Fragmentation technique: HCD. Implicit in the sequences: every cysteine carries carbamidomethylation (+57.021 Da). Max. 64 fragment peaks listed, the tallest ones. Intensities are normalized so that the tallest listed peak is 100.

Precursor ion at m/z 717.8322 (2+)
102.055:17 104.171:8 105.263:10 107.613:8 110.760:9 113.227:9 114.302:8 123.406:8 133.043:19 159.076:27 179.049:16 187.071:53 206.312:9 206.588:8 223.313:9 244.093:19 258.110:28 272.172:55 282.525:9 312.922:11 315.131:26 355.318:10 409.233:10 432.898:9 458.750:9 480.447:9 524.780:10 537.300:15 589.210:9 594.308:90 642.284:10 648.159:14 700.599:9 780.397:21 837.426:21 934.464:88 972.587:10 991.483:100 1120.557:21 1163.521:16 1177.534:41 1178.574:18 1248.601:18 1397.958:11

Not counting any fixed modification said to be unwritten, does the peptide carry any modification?
No modification to report.

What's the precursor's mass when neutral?
With 1.00728 as the proton mass, (m/z − 1.00728) × 2 = 1433.650 Da.

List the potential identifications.
GEAGEGPGWGGAHPR [confident]

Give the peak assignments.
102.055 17 Imm-E
104.171 8 none
105.263 10 none
107.613 8 none
110.760 9 none
113.227 9 none
114.302 8 none
123.406 8 none
133.043 19 none
159.076 27 a2
179.049 16 none
187.071 53 b2
206.312 9 none
206.588 8 none
223.313 9 none
244.093 19 internal GEG
258.110 28 b3
272.172 55 y2
282.525 9 none
312.922 11 none
315.131 26 b4
355.318 10 none
409.233 10 y3
432.898 9 none
458.750 9 none
480.447 9 none
524.780 10 none
537.300 15 none
589.210 9 none
594.308 90 y6
642.284 10 none
648.159 14 none
700.599 9 none
780.397 21 y7
837.426 21 y8
934.464 88 y9
972.587 10 none
991.483 100 y10
1120.557 21 none
1163.521 16 none
1177.534 41 y12
1178.574 18 none
1248.601 18 y13
1397.958 11 none

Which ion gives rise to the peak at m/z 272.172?
m/z 272.172 is due to y2, that is, the last 2 residues (PR), charge 1+.

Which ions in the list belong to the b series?
b2, b3 and b4.